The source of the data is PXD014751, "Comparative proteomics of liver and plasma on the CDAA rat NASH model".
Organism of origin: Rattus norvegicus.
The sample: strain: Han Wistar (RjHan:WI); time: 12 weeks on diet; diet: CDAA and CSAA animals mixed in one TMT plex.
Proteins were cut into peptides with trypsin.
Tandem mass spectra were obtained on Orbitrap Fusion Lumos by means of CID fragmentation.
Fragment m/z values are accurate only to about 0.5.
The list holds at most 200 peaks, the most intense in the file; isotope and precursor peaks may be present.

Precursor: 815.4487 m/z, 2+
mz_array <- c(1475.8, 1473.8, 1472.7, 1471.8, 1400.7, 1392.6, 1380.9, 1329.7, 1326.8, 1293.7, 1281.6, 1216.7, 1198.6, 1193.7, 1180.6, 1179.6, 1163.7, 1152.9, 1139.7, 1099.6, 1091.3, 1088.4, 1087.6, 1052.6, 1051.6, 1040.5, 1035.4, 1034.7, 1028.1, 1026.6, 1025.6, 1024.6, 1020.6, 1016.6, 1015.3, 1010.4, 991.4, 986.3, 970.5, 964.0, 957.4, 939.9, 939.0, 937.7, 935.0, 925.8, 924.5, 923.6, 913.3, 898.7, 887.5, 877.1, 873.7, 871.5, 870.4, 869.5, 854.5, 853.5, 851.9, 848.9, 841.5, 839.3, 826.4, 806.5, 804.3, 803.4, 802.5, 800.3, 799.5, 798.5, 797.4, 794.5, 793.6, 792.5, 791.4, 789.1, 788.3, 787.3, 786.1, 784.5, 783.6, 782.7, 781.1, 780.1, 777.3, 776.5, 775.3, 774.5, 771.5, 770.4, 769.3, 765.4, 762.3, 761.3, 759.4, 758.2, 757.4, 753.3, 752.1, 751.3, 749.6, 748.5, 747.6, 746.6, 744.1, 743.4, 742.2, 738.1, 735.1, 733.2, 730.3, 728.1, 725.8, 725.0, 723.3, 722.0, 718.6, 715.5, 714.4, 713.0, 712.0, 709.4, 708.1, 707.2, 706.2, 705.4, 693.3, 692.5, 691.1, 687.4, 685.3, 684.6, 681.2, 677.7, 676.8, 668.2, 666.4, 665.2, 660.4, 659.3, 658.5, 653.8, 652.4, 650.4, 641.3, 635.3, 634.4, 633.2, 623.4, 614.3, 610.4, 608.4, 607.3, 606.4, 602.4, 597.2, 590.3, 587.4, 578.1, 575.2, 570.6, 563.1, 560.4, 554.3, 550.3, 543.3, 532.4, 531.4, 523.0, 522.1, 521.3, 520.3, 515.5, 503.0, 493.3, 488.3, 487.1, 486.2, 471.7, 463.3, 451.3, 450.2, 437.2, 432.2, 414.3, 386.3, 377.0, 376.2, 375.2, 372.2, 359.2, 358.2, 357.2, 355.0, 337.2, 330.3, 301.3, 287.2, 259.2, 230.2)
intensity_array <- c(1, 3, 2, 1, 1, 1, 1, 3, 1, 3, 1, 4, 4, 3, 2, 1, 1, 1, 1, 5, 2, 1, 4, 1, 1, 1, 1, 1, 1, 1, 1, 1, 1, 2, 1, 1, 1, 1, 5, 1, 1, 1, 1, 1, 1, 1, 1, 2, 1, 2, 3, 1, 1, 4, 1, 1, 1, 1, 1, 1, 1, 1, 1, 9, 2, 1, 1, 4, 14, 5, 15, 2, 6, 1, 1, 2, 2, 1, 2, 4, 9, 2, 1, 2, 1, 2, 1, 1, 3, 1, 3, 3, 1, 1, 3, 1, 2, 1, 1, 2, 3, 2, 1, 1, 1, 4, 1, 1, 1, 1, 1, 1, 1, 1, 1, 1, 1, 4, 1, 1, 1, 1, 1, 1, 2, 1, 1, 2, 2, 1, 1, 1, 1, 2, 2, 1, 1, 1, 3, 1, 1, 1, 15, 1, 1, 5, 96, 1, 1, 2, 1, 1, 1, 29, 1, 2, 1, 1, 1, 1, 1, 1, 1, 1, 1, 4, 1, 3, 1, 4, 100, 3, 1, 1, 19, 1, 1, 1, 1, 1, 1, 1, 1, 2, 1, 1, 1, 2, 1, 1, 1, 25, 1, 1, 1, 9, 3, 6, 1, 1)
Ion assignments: y5 531.4; y6 +E 660.4; y7 +V 759.4; y8 +Q 887.5; y10 +AE 1087.6; y11 +E 1216.7; y12 +L 1329.7; b1 +(tmt)-A 301.3; b3 +LE 543.3; b4 +A 614.3; b5 +E 743.4; b6 +Q 871.5; b7 +V 970.5; b8 +E 1099.6; b9-H2O 1180.6; a5 715.5; precursor-H2O(2+) 806.5; y5 isotope 532.4; y10 isotope 1088.4
Call: (tmt)-ALEAEQVEVTVGR, 90%
Modified residues: a TMT 6/10/11-plex tag on the N-terminus
Calculated monoisotopic mass: 1628.8936 Da
Intensity explained: 10%
Bonds covered: 8 of 12
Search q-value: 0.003
Source protein: Epiplakin 1 (Eppk1, A0A8I6AHY5)
Position in protein: 2110-2122
Organism: Rattus norvegicus
Neutral mass: 1628.883 Da